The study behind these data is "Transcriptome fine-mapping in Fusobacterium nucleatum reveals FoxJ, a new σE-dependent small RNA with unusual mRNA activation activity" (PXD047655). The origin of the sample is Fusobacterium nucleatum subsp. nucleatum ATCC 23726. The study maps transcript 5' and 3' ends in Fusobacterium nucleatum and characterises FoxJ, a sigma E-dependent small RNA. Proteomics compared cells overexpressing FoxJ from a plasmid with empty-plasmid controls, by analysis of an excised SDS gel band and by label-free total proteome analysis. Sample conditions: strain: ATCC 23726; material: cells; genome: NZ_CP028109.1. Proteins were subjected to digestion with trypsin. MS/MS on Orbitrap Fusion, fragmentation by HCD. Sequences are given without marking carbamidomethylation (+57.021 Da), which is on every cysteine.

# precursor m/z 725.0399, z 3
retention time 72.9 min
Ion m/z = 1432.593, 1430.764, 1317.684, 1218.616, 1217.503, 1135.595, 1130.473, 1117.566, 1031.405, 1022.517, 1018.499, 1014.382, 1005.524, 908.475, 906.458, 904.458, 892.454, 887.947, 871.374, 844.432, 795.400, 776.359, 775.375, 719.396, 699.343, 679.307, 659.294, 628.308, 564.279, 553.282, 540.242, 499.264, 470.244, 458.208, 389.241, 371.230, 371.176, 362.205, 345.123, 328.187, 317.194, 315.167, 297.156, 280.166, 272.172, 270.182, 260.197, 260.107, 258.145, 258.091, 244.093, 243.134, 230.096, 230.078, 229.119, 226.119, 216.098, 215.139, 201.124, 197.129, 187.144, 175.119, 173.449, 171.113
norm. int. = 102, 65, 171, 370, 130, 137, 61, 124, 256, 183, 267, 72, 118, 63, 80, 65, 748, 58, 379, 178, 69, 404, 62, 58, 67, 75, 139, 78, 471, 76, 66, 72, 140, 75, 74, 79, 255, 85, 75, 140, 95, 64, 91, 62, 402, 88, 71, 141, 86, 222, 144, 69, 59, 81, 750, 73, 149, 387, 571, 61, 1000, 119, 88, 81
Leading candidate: VEVASPCLVTVNKPN[Deamidated]YEPR [70%]; VEVASPCIVTVNKPN[Deamidated]YEPR [25%]
Measured neutral mass: 2172.098 Da
Assigned peaks (first sequence): b2 at 229.119, a2 at 201.124, y4 at 564.279, y6 at 776.359, y2 at 272.172, y10 at 1218.616, y8 at 1018.499, PCL internal at 371.176, y14++ at 844.432, y11 at 1317.684, PCLV internal at 470.244, b3 at 328.187, y9 at 1117.566, y1 at 175.119, TVN-H2O internal at 297.156, VAS internal at 258.145, y5 at 679.307, SPCL internal at 458.208, SPC internal at 345.123, y7 at 904.458, y12 at 1430.764, TVN internal at 315.167, y15++ at 887.947